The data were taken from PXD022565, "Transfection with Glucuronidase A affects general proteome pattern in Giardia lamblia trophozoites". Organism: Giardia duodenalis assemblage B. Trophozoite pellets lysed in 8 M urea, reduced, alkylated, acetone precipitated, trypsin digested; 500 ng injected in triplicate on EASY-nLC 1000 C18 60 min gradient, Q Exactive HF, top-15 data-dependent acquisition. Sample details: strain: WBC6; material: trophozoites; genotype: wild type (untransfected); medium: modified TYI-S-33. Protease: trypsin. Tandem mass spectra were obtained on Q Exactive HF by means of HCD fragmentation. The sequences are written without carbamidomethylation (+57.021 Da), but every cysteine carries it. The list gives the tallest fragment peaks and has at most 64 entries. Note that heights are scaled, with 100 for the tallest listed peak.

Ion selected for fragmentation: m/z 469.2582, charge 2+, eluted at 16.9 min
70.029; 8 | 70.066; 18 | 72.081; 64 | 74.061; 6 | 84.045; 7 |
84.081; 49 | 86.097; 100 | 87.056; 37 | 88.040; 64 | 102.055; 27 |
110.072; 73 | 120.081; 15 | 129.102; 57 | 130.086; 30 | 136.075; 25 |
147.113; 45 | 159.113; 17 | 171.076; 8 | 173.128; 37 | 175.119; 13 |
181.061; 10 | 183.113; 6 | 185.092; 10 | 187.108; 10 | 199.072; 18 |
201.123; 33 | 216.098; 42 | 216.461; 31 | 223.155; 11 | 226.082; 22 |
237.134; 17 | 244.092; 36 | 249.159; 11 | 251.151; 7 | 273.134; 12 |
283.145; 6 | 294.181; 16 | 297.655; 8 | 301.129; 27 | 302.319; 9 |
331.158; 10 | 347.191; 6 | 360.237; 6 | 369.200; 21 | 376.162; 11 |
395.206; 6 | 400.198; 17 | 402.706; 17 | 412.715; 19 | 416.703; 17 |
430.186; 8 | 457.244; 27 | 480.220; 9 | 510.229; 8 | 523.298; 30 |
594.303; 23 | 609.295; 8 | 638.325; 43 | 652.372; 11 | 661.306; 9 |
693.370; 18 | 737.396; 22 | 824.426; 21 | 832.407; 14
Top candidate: LSVDYGRK
Match confidence: 99%
Chemical formula: C41H68N12O13; Calculated monoisotopic mass: 936.5029 Da; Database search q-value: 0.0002; From protein: Tubulin alpha chain (QR46_0176, A0A132P0L0); Position in protein: 164-171; Protein's organism: Giardia duodenalis
Labelled peaks:
  147.11 y1 +K
  360.24 y3 +GR
  523.30 y4 +Y
  638.33 y5 +D
  737.40 y6 +V
  369.20 y6 2+
  824.43 y7 +S
  412.72 y7 2+
  201.12 b2 +LS
  129.10 y1-H2O
  130.09 y1-NH3
  183.11 b2-H2O
  173.13 a2
  72.08 V immonium
  84.08 K-NH3 immonium
  86.10 L/I immonium
  88.04 D immonium
  136.08 Y immonium
Probable second peptide in the scan: NEVHYFK, charge 2, m/z 468.73; its peaks: b2 244.09, y2 294.18, y3 457.24, b4 480.22, y4 594.30, y5 693.37